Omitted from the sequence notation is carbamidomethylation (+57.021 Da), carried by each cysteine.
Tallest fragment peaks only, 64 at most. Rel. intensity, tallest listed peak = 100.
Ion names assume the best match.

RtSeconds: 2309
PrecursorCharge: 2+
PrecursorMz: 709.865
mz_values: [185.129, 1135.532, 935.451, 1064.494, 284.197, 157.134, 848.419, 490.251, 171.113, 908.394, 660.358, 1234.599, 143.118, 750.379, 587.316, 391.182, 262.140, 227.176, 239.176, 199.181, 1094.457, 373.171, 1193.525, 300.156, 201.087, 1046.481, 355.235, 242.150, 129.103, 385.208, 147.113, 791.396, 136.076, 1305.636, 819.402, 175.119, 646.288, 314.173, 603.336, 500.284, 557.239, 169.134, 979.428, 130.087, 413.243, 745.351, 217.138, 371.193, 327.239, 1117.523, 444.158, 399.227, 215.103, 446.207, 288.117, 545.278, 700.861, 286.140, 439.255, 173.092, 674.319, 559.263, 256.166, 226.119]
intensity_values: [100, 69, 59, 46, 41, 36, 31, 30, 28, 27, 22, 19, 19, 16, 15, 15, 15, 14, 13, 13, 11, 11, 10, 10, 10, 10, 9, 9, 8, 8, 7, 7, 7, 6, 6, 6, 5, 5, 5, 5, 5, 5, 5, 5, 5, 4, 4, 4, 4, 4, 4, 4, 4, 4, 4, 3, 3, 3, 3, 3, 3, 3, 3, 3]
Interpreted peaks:
* 147.113 = y1 +K
* 262.140 = y2 +D
* 391.182 = y3 +E
* 490.251 = y4 +V
* 603.336 = y5 +I
* 660.358 = y6 +G
* 791.396 = y7 +M
* 848.419 = y8 +G
* 935.451 = y9 +S
* 1064.494 = y10 +E
* 1135.532 = y11 +A
* 1234.599 = y12 +V
* 1305.636 = y13 +A
* 185.129 = b2 +LA
* 284.197 = b3 +V
* 355.235 = b4 +A
* 129.103 = y1-H2O
* 130.087 = y1-NH3
* 373.171 = y3-H2O
* 1046.481 = y10-H2O
* 1117.523 = y11-H2O
* 559.263 = y11-H2O++
* 157.134 = a2
* 327.239 = a4
* 700.861 = precursor-H2O++
* 143.118 = internal-AV-CO
* 171.113 = internal-AV
* 173.092 = internal-AE-CO
* 201.087 = internal-AE
* 242.150 = internal-AVA
* 288.117 = internal-AES
* 300.156 = internal-VAE
* 371.193 = internal-AVAE
* 399.227 = internal-GIVE
Sequences that fit:
1. LAVAESGMGIVEDK, 0.99
Modifications: none | Monoisotopic mass: 1417.7123 Da | Backbone bonds with an ion: 13 of 13 | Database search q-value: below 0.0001 | From protein: Aldehyde-alcohol dehydrogenase (adhE, A0A6L9JRQ6) | Residues: 52-65 | Protein's organism: Photorhabdus laumondii

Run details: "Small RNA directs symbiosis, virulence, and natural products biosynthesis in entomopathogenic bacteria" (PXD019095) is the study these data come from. Species sampled: Photorhabdus laumondii. The peptides result from digestion with trypsin. The data come from Q Exactive.